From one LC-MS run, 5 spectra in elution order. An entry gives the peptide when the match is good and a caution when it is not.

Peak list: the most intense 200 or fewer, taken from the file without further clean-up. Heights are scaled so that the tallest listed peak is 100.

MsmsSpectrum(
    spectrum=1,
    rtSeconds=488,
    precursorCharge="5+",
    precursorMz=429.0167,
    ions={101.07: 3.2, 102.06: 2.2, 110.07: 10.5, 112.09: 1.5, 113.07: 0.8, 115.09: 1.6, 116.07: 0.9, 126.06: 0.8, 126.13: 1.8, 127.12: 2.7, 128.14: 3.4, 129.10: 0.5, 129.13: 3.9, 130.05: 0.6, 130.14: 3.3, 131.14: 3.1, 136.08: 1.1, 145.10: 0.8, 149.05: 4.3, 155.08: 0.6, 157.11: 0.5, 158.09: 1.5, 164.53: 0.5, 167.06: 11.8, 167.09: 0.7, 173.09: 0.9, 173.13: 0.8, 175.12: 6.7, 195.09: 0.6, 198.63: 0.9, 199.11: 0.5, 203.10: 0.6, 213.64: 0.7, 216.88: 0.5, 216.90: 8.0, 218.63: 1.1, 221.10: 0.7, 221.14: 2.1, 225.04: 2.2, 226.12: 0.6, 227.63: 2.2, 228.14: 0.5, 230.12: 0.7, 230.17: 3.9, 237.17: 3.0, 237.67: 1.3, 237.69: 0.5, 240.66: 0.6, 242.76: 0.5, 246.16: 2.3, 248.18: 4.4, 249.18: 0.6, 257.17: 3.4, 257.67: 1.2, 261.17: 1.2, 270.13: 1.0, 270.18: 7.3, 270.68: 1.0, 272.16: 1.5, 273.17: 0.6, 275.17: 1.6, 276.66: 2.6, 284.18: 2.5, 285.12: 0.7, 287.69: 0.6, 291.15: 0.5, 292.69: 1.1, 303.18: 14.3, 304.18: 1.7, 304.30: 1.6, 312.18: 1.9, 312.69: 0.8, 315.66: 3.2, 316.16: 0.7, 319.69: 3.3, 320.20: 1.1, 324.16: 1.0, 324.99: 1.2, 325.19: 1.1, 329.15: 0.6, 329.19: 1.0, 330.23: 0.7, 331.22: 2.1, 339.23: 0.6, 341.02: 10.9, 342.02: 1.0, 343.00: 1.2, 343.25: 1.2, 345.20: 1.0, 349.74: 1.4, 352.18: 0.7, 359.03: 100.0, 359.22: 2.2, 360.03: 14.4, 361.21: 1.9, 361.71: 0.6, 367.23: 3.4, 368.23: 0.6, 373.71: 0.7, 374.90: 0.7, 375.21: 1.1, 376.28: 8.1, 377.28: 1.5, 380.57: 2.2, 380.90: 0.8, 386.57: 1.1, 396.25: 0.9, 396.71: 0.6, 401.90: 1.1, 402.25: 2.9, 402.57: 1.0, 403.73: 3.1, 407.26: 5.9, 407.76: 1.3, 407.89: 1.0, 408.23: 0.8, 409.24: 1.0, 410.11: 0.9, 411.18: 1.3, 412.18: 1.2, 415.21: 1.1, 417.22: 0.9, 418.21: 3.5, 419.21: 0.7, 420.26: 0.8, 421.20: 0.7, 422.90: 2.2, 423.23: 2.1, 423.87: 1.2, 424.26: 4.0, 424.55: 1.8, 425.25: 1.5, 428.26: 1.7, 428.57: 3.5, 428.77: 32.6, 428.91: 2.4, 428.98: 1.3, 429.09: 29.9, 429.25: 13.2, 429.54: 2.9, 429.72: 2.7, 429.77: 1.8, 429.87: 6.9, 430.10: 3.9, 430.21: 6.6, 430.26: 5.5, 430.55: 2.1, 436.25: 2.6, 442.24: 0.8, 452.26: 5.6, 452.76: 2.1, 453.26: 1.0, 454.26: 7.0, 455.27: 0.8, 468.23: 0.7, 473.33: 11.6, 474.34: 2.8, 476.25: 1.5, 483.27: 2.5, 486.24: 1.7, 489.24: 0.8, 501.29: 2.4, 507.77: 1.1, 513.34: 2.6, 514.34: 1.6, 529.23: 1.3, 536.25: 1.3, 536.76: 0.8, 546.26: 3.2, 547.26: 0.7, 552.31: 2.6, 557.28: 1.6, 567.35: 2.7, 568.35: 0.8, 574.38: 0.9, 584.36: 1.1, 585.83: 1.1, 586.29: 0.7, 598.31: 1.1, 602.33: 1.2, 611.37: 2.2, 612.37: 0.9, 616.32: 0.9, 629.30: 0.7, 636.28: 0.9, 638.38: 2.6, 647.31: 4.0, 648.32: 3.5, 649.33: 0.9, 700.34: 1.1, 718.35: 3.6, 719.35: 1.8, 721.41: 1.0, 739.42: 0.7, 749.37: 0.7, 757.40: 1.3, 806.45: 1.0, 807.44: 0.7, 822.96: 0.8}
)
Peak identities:
175.12,y1
312.18,y2
486.24,y4
557.28,y5
757.40,y7
476.25,y9++
424.26,b2
552.31,b3
276.66,b3++
325.19,b4++
373.71,b5++
157.11,y1-H2O
158.09,y1-NH3
468.23,y4-H2O
270.13,y5-H2O++
396.25,a2
101.07,immonium Q
102.06,immonium E
110.07,immonium H
112.09,immonium R-NH3
230.17,intact tag
126.13,reporter
127.12,reporter
128.14,reporter
129.13,reporter
130.14,reporter
131.14,reporter
Sequence: (+229.16)-GHQPPPEM(+15.99)AGHSLASSHR, 0.90
Elemental formula: C87[13C]4H142N29[15N]O28S
Calculated mass: 2140.0435 Da
Protein match: Calsyntenin-3 (Clstn3, Q8R553)
Species: Rattus norvegicus
Stretches of unproven order: G1-H2, P6-A9, G10-H11, S12-L13

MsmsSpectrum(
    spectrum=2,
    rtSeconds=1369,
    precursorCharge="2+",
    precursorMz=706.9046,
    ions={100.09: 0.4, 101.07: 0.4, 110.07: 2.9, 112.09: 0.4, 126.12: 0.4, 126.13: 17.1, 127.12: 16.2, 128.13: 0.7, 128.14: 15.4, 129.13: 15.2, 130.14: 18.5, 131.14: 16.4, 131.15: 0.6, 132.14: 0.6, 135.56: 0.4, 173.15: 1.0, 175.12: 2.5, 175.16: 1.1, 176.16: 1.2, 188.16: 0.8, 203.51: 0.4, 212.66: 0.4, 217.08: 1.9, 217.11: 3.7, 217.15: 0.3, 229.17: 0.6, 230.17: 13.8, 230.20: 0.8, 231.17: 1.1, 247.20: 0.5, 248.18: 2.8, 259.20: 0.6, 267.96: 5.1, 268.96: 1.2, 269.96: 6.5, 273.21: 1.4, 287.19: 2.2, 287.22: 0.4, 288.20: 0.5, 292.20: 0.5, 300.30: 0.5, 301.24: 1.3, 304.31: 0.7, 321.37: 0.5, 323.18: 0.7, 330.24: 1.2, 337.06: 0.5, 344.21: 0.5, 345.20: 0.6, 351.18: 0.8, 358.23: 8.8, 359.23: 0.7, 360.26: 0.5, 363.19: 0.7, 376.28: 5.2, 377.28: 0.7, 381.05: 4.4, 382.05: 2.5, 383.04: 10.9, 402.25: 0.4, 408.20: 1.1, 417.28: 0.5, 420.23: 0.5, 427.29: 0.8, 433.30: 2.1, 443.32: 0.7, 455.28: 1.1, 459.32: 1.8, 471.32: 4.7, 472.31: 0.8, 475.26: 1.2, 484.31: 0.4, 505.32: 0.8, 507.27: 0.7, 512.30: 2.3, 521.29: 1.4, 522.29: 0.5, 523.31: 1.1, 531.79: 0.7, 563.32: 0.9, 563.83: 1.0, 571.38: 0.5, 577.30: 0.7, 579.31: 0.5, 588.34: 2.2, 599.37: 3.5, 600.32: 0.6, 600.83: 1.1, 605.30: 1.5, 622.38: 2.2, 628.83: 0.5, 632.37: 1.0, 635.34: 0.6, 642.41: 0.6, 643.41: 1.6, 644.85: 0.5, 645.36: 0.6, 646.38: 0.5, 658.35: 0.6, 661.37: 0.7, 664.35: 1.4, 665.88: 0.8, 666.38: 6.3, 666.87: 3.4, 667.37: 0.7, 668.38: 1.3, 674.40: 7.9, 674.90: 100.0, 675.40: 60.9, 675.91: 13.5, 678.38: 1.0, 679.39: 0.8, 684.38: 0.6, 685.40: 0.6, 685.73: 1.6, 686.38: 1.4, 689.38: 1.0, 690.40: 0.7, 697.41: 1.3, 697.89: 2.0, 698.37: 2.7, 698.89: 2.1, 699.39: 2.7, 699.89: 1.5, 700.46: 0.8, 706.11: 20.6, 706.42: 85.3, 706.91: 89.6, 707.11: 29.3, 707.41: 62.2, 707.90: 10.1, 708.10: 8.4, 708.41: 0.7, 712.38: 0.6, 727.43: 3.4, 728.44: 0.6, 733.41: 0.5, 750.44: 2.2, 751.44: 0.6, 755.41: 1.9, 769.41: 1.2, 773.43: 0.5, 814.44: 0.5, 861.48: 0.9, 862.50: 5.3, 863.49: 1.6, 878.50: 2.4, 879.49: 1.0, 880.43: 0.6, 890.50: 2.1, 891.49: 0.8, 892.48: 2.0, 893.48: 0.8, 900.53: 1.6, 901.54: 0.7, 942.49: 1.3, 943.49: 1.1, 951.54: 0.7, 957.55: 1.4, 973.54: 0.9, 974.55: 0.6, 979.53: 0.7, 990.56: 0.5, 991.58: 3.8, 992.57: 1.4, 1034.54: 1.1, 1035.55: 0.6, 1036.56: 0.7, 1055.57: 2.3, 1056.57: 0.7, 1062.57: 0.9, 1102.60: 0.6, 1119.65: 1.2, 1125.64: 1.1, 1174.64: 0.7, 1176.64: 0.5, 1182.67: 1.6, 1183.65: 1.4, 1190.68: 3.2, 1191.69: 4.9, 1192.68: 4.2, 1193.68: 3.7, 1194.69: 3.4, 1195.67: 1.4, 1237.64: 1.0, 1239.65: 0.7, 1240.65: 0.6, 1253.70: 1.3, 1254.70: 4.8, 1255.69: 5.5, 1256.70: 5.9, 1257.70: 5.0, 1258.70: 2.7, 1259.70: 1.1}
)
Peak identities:
376.28,y1
523.31,y2
686.38,y3
814.44,y4
942.49,y5
1055.57,y6
358.23,b1
471.32,b2
599.37,b3
727.43,b4
890.50,b5
459.32,y2-CH4SO
622.38,y3-CH4SO
750.44,y4-CH4SO
878.50,y5-CH4SO
991.58,y6-CH4SO
973.54,b6-CH4SO
330.24,a1
443.32,a2
571.38,a3
862.50,a5
674.90,precursor-CH4SO++
697.89,precursor-H2O++
101.07,immonium Q
230.17,intact tag
126.12,reporter
126.13,reporter
127.12,reporter
128.13,reporter
128.14,reporter
129.13,reporter
130.14,reporter
131.14,reporter
131.15,reporter
132.14,reporter 13C
231.17,intact tag 13C
359.23,b1 13C
377.28,y1 13C
675.40,precursor-CH4SO++ 13C
675.91,precursor-CH4SO++ 13C2
728.44,b4 13C
751.44,y4-CH4SO 13C
879.49,y5-CH4SO 13C
943.49,y5 13C
992.57,y6-CH4SO 13C
1056.57,y6 13C
Sequence: (+229.16)-QIQQYM(+15.99)K(+229.16), 0.90
Elemental formula: C57[13C]8H107N13[15N]2O17S
Calculated mass: 1411.7899 Da
Protein match: Heat shock 70 kDa protein 4 (Hspa4, O88600)
Species: Rattus norvegicus
Stretches of unproven order: none

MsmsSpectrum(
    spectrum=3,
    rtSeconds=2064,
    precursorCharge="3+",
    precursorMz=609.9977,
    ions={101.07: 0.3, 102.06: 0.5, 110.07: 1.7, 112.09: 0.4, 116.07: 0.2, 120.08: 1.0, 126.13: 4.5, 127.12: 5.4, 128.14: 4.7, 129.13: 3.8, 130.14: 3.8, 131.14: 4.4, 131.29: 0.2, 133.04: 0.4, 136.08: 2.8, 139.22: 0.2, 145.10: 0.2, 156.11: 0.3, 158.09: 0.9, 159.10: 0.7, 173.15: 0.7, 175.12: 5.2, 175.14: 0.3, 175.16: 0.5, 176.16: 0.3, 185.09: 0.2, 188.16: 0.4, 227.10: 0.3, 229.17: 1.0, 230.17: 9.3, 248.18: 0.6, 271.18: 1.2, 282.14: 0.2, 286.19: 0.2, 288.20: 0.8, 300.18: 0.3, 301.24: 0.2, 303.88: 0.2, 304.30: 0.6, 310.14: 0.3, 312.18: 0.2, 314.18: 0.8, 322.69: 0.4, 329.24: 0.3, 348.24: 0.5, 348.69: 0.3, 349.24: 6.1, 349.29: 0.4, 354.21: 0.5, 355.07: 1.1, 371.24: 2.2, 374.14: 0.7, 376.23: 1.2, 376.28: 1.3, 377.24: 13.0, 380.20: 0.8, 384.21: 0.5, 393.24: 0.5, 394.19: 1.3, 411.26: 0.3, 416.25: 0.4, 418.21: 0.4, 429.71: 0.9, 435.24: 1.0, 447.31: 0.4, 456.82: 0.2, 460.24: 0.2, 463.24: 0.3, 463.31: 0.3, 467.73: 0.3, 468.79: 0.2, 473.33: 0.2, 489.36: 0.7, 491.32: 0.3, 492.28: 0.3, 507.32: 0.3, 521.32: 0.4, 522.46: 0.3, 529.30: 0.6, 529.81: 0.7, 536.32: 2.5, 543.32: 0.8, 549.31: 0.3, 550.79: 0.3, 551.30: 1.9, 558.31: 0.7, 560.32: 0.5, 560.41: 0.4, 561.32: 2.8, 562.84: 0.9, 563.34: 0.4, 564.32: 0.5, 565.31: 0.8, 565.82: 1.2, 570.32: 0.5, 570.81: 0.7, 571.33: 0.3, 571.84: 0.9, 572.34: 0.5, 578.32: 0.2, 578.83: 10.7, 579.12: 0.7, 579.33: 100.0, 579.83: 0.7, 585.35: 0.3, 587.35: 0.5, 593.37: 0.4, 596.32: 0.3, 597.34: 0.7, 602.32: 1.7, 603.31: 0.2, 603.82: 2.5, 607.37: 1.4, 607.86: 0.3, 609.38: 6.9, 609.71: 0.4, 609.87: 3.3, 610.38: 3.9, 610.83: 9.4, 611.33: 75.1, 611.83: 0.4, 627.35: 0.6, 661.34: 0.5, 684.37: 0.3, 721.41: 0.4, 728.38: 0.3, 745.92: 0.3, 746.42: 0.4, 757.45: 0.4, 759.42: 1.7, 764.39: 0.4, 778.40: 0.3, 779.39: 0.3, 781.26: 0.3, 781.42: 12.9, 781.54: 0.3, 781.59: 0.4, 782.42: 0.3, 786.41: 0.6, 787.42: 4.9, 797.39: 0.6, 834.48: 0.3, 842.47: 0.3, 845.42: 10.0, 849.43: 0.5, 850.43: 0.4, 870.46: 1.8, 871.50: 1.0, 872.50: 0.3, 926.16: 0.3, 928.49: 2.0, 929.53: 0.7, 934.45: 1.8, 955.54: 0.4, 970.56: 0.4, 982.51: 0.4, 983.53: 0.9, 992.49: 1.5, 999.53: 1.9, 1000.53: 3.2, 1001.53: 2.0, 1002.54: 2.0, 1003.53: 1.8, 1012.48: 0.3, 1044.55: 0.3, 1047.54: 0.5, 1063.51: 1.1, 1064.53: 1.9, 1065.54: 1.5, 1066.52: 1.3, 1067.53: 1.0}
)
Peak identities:
175.12,y1
587.35,y5
757.45,y7
871.50,y8
970.56,y9
521.32,y10++
393.24,b1
627.35,b3
314.18,b3++
394.19,b4++
429.71,b5++
158.09,y1-NH3
570.32,y5-NH3
661.34,y12-NH3++
102.06,immonium E
110.07,immonium H
112.09,immonium R-NH3
133.04,immonium C(cam)
136.08,immonium Y
230.17,intact tag
126.13,reporter
127.12,reporter
128.14,reporter
129.13,reporter
130.14,reporter
131.14,reporter
872.50,y8 13C
Sequence: (+229.16)-YPHC(+57.02)AVNGLLVAER, 0.60

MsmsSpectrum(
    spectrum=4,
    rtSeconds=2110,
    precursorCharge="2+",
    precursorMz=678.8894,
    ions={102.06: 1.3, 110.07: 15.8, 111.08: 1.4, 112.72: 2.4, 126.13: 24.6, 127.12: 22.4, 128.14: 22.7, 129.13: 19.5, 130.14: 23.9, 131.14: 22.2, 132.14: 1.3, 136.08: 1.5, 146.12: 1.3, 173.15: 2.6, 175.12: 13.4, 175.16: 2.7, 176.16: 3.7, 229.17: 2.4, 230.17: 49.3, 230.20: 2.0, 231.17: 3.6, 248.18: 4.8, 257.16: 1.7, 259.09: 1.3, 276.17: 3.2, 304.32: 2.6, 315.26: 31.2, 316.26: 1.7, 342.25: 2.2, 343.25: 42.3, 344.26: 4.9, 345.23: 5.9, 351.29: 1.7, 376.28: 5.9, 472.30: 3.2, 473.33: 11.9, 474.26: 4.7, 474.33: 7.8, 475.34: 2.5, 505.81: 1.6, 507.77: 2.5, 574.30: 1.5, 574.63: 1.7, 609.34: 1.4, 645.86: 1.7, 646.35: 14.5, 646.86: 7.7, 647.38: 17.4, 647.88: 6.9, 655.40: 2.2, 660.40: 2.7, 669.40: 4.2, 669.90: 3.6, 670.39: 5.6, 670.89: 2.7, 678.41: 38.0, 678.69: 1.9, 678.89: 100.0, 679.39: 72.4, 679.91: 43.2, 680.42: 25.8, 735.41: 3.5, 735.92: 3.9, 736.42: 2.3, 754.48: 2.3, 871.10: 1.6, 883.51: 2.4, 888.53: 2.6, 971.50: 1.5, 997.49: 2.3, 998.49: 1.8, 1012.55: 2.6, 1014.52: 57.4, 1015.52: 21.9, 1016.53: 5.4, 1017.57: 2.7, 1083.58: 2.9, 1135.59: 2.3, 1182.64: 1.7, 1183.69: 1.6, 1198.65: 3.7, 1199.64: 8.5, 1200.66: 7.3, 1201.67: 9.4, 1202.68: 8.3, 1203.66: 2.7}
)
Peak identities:
175.12,y1
345.23,y3
474.26,y4
1014.52,y9
507.77,y9++
343.25,b1
655.40,b4
754.48,b5
883.51,b6
1012.55,b7
1083.58,b8
1182.64,b9
257.16,y2-NH3
997.49,y9-NH3
315.26,a1
678.89,precursor++
259.09,internal EE
102.06,immonium E
230.17,intact tag
126.13,reporter
127.12,reporter
128.14,reporter
129.13,reporter
130.14,reporter
131.14,reporter
132.14,reporter 13C
231.17,intact tag 13C
316.26,a1 13C
344.26,b1 13C
679.39,precursor++ 13C
998.49,y9-NH3 13C
1015.52,y9 13C
1016.53,y9 13C2
Sequence: (+229.16)-IPNTVEEAVR, 0.99
Elemental formula: C56[13C]4H102N15[15N]O19
Calculated mass: 1355.7612 Da
Protein match: Cleavage stimulation factor subunit 3 (Cstf3, F1M4W7)
Species: Rattus norvegicus
Stretches of unproven order: P2-T4

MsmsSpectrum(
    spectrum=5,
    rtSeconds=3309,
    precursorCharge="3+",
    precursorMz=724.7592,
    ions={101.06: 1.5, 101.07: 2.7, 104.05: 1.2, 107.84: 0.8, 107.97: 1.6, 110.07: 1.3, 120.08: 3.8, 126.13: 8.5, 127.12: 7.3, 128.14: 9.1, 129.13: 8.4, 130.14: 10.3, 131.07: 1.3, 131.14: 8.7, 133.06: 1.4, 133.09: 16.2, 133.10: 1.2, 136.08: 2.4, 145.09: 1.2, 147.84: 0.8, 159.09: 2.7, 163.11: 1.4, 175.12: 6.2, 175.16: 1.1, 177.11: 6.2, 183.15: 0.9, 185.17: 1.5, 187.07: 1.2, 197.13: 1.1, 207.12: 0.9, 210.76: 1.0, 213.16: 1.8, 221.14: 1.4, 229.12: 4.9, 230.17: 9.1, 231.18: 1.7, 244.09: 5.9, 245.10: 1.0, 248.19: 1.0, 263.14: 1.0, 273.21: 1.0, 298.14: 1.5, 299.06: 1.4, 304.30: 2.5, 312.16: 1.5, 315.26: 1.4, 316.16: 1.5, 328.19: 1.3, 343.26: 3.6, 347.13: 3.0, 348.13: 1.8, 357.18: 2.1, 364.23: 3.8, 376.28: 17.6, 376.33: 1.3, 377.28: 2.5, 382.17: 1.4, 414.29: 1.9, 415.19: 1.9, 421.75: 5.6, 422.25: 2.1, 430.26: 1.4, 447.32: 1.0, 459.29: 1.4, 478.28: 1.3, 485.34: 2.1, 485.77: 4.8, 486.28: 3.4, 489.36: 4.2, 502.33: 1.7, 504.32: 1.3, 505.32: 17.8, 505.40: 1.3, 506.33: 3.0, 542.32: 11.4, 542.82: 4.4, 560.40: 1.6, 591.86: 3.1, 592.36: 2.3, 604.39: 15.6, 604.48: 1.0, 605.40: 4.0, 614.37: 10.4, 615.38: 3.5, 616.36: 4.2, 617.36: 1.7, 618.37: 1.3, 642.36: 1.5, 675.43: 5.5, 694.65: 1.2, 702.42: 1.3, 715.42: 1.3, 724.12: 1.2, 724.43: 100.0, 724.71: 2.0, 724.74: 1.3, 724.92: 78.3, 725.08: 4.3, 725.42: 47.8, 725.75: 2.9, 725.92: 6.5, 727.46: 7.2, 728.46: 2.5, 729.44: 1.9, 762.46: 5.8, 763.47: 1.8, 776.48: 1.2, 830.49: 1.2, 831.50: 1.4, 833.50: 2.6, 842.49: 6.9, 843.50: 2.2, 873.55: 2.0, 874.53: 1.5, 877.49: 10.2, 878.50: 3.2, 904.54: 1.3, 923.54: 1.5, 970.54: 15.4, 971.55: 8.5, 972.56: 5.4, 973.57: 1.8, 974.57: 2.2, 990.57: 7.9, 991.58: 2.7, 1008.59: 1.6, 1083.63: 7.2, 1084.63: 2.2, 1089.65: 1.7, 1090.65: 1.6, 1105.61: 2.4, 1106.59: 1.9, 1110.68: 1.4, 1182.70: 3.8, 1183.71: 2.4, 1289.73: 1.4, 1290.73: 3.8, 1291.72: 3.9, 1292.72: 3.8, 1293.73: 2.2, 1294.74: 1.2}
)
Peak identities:
376.28,y1
505.32,y2
604.39,y3
675.43,y4
762.46,y5
877.49,y6
990.57,y7
1089.65,y8
343.26,b1
414.29,b2
485.34,b3
614.37,b4
727.46,b5
842.49,b6
970.54,b7
1083.63,b8
1182.70,b9
315.26,a1
185.17,internal LV-CO
213.16,internal LV
229.12,internal LD
244.09,internal DQ
328.19,internal VID
357.18,internal LDQ
101.07,immonium Q
230.17,intact tag
126.13,reporter
127.12,reporter
128.14,reporter
129.13,reporter
130.14,reporter
131.14,reporter
231.18,intact tag 13C
245.10,internal DQ 13C
377.28,y1 13C
615.38,b4 13C
728.46,b5 13C
763.47,y5 13C
878.50,y6 13C
971.55,b7 13C
1084.63,b8 13C
1090.65,y8 13C
1183.71,b9 13C
Sequence: (+229.16)-LAAELDQLVIDSAVEK(+229.16), 0.99
Elemental formula: C91[13C]8H168N20[15N]2O31
Calculated mass: 2171.2455 Da
Protein match: Arf-GAP with coiled-coil, ANK repeat and PH domain-containing protein (Acap3, A0A8I6A5L6)
Species: Rattus norvegicus
Stretches of unproven order: none

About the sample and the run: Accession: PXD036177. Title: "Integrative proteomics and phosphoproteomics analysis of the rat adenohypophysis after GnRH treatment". This sample is of Rattus norvegicus origin. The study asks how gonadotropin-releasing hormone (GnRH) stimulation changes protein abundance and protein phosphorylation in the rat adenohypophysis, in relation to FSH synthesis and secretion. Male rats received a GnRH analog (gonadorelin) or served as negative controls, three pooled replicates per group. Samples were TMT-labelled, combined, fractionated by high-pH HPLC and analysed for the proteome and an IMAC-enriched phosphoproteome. Sample conditions: material: adenohypophysis; multiplexed conditions: negative control and GnRH (gonadorelin) treated. Digested with trypsin. Which instrument and fragmentation? Q Exactive HF and HCD.